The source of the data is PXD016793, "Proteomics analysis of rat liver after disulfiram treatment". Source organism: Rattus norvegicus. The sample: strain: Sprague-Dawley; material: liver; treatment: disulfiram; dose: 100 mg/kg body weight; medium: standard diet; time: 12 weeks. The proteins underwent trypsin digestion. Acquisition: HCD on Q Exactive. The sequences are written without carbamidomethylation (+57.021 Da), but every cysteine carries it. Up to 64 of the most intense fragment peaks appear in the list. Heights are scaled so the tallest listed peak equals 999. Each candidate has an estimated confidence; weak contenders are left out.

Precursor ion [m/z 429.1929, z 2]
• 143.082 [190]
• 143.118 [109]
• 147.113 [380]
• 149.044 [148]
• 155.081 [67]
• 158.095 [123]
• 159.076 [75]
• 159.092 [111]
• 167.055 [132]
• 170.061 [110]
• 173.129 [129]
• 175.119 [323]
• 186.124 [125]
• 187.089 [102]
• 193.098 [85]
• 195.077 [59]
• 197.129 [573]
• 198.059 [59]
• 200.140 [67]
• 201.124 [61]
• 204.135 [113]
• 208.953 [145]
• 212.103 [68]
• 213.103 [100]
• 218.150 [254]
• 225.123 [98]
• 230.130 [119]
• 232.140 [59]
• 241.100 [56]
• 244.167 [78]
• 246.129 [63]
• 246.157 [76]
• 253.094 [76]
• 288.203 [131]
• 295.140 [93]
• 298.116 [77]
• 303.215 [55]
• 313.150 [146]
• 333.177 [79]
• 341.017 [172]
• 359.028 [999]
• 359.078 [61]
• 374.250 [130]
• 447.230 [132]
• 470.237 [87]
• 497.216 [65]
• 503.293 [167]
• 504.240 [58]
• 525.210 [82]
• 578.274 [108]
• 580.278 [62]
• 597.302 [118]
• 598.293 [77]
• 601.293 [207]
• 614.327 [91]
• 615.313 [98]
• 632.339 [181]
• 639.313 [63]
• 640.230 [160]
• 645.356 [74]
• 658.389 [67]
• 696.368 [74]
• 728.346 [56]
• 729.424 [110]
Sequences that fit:
#1 (-17.03)-QEFHDAK, probability 90%
Molecular formula: C38H52N10O13 | Calculated monoisotopic mass: 856.3715 Da | Explained intensity: 15%
Labelled peaks: 147.113 is y(1), 218.150 is y(2), 640.230 is b(5), 470.237 is y(4), 525.210 is b(4), 333.177 is y(3), 200.140 is y(2)-H2O, 497.216 is a(4), 201.124 is y(2)-NH3